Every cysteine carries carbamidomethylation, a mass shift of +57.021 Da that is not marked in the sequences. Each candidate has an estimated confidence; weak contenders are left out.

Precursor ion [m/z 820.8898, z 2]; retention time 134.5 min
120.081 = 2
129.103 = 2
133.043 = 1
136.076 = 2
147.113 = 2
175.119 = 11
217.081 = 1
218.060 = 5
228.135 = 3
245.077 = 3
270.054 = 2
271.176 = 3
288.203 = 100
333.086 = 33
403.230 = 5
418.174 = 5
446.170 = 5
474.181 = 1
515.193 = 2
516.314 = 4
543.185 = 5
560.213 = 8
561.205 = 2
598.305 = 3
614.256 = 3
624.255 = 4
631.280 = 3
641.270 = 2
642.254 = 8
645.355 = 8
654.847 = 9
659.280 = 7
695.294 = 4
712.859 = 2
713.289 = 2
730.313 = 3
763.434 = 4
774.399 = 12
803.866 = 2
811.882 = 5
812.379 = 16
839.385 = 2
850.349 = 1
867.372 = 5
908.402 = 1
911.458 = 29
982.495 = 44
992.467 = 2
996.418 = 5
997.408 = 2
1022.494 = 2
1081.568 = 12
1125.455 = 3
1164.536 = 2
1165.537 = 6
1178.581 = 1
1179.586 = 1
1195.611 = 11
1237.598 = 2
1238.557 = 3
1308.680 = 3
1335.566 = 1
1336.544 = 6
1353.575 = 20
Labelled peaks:
m/z 175.119: y1
m/z 288.203: y2
m/z 403.230: y3
m/z 516.314: y4
m/z 645.355: y5
m/z 774.399: y6
m/z 911.458: y7
m/z 982.495: y8
m/z 1081.568: y9
m/z 1195.611: y10
m/z 598.305: y10(2+)
m/z 1308.680: y11
m/z 654.847: y11(2+)
m/z 218.060: b2
m/z 333.086: b3
m/z 446.170: b4
m/z 560.213: b5
m/z 659.280: b6
m/z 730.313: b7
m/z 867.372: b8
m/z 996.418: b9
m/z 1125.455: b10
m/z 1238.557: b11
m/z 1353.575: b12
m/z 271.176: y2-NH3
m/z 1178.581: y10-NH3
m/z 543.185: b5-NH3
m/z 641.270: b6-H2O
m/z 642.254: b6-NH3
m/z 713.289: b7-NH3
m/z 850.349: b8-NH3
m/z 1335.566: b12-H2O
m/z 1336.544: b12-NH3
m/z 133.043: a1
m/z 418.174: a4
m/z 839.385: a8
m/z 811.882: precursor-H2O(2+)
m/z 812.379: precursor-NH3(2+)
m/z 228.135: int. LN
m/z 1179.586: y10-NH3 M+1
What it could be:
  CGDLNVAHEEIDLR, firm, 99%
Modified residues: only the fixed ones
Chemical formula: C67H109N21O25S
Bonds covered: 12 of 13
Order taken from the database: C1-G2

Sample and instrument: The sample derives from Homo sapiens. Recorded for this sample: material: peripheral blood mononuclear cell nuclear extract; treatment: none (nuclear proteome); extract: nuclear extract, FASP digest; method: label-free, SAX fractionation; fraction: SAX pH 8. Fragmentation mode: HCD.